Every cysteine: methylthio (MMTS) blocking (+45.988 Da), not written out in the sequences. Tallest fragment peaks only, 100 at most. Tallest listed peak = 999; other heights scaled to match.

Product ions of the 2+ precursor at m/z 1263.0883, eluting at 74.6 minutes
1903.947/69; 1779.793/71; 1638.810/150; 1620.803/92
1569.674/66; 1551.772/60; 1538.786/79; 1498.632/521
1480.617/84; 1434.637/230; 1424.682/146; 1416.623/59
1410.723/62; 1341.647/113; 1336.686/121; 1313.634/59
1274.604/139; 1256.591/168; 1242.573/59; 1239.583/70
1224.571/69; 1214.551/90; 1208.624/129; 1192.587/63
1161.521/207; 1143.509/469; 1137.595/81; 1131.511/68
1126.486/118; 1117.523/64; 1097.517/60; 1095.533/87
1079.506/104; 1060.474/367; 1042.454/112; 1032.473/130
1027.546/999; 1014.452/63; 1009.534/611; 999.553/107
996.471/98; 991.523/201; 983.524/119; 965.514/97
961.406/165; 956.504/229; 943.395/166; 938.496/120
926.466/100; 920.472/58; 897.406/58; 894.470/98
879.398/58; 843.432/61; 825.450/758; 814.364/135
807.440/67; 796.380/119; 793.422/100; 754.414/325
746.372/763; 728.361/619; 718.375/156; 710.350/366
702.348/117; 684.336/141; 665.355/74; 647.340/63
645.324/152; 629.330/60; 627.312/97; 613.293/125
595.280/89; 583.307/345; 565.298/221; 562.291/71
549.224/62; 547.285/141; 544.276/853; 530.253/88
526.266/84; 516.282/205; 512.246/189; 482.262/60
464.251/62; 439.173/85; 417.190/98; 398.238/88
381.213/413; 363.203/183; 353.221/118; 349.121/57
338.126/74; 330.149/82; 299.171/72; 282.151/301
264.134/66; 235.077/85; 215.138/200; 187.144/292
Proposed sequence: TTPPSVYPLAPGSAAQTNSM[Oxidation]VTLGC (prob. 90%)
Monoisotopic mass: 2524.1648 Da
Matched intensity: 41%
Backbone bonds with an ion: 9 of 24
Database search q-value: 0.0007
Observed mass: 2524.162 Da
Order not fixed by the main ion series: T1-V6, P11-A15, T17-V21, L23-C25
Interpreted peaks:
b10	1027.55
internal-PPSVY	544.28
b7	746.37
b7-H2O	728.36
b10-H2O	1009.53
y15	1498.63
internal-PPSV	381.21
b6	583.31
y15-CH4SO	1434.64
b9	956.50
b6-H2O	565.30
internal-PGSAAQ	512.25
a7	718.38
b9-H2O	938.50
a10	999.55
y4	439.17
y15-H2O	1480.62
b16	1538.79
y3	338.13
y18	1779.79
y16	1569.67
b15	1410.72
b8	843.43

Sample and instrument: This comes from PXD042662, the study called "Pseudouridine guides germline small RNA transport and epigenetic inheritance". Sample: Arabidopsis thaliana. Recorded for this sample: extract: anti-GFP immunoprecipitation. Digestion was done with trypsin. Spectra were acquired on Orbitrap Exploris 480.